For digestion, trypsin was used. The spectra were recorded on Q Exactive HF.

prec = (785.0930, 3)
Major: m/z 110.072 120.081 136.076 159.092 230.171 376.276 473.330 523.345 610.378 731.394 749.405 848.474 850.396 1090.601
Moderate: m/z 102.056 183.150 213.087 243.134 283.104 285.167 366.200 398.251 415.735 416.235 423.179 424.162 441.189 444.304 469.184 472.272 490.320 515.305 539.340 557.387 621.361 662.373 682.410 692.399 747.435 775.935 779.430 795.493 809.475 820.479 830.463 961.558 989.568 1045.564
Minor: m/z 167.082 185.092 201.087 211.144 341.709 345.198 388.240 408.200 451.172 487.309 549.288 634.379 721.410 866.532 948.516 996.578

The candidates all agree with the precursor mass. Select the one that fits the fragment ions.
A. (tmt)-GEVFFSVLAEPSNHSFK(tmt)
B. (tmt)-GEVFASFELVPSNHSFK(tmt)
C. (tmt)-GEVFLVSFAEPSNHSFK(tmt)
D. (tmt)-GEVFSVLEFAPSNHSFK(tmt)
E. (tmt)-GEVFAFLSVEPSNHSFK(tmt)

Best fit: D

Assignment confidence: 0.99
Ions assigned: 102.056 -> imm. E | 110.072 -> imm. H | 120.081 -> imm. F | 167.082 -> PS-18 internal | 185.092 -> PS internal | 230.171 -> whole tag | 243.134 -> LE internal | 376.276 -> y1 | 388.240 -> a2 | 416.235 -> b2 | 487.309 -> a3 | 515.305 -> b3 | 523.345 -> y2 | 610.378 -> y3 | 634.379 -> a4 | 662.373 -> b4 | 721.410 -> a5 | 731.394 -> b5-18 | 747.435 -> y4 | 749.405 -> b5 | 820.479 -> a6 | 830.463 -> b6-18 | 848.474 -> b6 | 948.516 -> y6 | 961.558 -> b7 | 1045.564 -> y7 | 1090.601 -> b8